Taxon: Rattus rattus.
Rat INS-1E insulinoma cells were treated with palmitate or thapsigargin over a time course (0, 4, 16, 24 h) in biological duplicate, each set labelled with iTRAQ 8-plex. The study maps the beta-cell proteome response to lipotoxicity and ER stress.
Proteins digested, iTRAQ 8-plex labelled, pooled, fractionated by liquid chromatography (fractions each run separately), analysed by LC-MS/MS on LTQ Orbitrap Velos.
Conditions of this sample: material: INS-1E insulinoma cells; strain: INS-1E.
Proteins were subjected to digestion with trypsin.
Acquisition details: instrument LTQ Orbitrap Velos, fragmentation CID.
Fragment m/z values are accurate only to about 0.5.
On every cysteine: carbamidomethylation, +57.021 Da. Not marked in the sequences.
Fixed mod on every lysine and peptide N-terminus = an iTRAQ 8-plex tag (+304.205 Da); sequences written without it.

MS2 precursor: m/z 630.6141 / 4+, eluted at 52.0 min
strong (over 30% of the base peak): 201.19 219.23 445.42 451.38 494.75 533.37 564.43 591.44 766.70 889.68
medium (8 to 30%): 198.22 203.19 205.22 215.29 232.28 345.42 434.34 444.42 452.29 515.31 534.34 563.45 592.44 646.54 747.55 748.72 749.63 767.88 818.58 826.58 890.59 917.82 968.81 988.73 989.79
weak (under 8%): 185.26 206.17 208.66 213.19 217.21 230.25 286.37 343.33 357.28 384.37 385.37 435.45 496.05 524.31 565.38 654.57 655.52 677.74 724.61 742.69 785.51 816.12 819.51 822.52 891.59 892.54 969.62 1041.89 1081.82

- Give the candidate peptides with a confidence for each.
  EVLGDAVPDDILTEAILK
Reliability: 99%

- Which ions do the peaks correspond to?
  b1 (434.34), b1 13C (435.45), b6++ (445.42), y1 (451.38), y1 13C (452.29), b2-H2O (515.31), b2 (533.37), b2 13C (534.34), y2 (564.43), y2 13C (565.38), b3 (646.54), y4 (748.72), y11++ (766.70), y12++ (816.12), b5 (818.58), b5 13C (819.51), b6 (889.68), b6 13C (890.59), b7 (988.73)